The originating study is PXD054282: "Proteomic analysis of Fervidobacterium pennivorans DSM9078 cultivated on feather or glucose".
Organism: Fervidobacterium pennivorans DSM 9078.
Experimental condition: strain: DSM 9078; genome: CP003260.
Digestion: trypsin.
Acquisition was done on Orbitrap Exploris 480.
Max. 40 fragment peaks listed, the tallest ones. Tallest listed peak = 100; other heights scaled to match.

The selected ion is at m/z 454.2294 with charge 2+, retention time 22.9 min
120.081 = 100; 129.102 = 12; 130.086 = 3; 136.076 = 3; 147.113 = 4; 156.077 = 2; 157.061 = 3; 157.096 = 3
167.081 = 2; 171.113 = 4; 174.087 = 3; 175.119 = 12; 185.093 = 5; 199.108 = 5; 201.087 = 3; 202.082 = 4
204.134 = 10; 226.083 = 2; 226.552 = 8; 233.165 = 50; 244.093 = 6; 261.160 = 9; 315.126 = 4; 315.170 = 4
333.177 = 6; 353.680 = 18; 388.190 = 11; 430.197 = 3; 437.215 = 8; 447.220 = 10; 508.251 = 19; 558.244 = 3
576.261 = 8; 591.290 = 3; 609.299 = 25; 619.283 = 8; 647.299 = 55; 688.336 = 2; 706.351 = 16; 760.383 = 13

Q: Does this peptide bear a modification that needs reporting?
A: None.

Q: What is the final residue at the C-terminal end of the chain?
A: Lysine, i.e. K.

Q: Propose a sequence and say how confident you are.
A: FLAENEGK
Estimated probability: 0.99
Could also be: none

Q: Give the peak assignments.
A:
  147.113 y1+
  204.134 y2+
  333.177 y3+
  447.220 y4+
  576.261 y5+
  647.299 y6+
  760.383 y7+
  261.160 b2+
  129.102 y1-H2O+
  130.086 y1-NH3+
  315.170 y3-H2O+
  430.197 y4-NH3+
  233.165 a2+
  201.087 int. AE
  226.083 int. EN-H2O
  244.093 int. EN
  120.081 immonium F
Probable co-eluting peptide: GGSPTAFDR, charge 2, m/z 454.22; its peaks: y1+ 175.119, b3+ 202.082, y3+ 437.215, y4+ 508.251, y5+ 609.299, y6+ 706.351